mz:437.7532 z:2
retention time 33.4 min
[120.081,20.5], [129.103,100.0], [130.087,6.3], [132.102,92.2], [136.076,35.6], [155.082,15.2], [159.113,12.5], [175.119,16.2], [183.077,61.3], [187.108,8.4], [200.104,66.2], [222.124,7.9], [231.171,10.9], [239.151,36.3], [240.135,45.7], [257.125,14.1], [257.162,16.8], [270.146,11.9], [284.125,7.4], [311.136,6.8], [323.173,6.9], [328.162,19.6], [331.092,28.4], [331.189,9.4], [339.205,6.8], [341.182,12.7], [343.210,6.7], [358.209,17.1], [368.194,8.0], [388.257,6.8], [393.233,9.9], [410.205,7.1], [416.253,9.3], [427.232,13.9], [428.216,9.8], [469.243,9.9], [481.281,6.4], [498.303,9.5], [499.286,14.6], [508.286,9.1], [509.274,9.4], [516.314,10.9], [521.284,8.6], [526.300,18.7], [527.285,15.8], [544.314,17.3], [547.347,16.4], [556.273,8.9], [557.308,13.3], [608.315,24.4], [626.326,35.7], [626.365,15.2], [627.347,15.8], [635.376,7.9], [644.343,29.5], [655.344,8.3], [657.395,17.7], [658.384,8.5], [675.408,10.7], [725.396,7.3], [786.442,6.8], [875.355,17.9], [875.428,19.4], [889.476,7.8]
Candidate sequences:
#1 AQQKTSVI	98%
Mods: none; Elemental formula: C37H67N11O13; Monoisotopic mass: 873.4920 Da; Mass error: -0.2 ppm; Intensity explained: 38%; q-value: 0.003; Taxon: Homo sapiens; Precursor neutral mass: 873.492 Da
Ion assignments:
ion	m/z
y1	132.102
b2-NH3	183.077
b2	200.104
y2	231.171
b3-NH3	311.136
b3	328.162
internal QKT	358.209
y7-H2O^2+	393.233
internal KTSV	416.253
y5	547.347
b5	557.308
b6-H2O	626.326
b6	644.343
y6-H2O	657.395
y6-NH3	658.384
y6	675.408
b7-H2O	725.396
y7-NH3	786.442

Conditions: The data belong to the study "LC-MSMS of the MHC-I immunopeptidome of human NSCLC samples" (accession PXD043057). This one is from Homo sapiens. Conditions of this sample: material: lung tumor tissue; clinical group: non-small cell lung carcinoma; extract: MHC class I immunoprecipitation (W6/32), eluted peptides. No protease was used to prepare these peptides. Instrument of acquisition: orbitrap.